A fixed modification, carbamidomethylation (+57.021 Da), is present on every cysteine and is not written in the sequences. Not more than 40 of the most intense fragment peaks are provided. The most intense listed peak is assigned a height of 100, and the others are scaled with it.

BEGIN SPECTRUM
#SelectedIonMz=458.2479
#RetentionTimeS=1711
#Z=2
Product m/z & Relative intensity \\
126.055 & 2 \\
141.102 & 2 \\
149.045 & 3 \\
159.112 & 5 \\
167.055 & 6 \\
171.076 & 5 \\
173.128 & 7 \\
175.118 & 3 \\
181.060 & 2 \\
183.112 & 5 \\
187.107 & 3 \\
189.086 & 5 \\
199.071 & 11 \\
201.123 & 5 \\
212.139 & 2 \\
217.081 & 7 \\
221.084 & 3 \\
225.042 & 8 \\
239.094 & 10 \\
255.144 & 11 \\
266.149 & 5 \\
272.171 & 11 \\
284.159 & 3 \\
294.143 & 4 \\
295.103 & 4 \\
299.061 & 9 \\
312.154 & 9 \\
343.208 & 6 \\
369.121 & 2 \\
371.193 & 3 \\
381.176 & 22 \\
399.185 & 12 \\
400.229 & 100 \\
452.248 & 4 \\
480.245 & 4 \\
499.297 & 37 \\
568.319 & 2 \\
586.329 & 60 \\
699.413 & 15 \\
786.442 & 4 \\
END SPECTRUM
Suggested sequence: Q[Deamidated]SLSVGAPR
Reliability: firm, 99%
Modified residues: deamidation on Q1
Chemical formula: C38H66N12O14
Monoisotopic mass: 914.4821 Da
Cleavages seen: 8 of 8
From protein: Protein PRRC2B (PRRC2B, Q5JSZ5)
Residues: 2102-2110
Protein's organism: Homo sapiens
Measured neutral mass: 914.481 Da
Order not shown by the fragments: none
Peaks accounted for:
y1: 175.118
y2: 272.171
y3: 343.208
y4: 400.229
y5: 499.297
y6: 586.329
y7: 699.413
y8: 786.442
b2: 217.081
y2-NH3: 255.144
y6-H2O: 568.319
b2-H2O: 199.071
b3-H2O: 312.154
b4-H2O: 399.185
a2: 189.086
int. SV-CO: 159.112
int. SL-CO: 173.128
int. SL-H2O: 183.112
int. SV: 187.107
int. SL: 201.123

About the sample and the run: The biological material was derived from Homo sapiens. How were the ions fragmented? By HCD.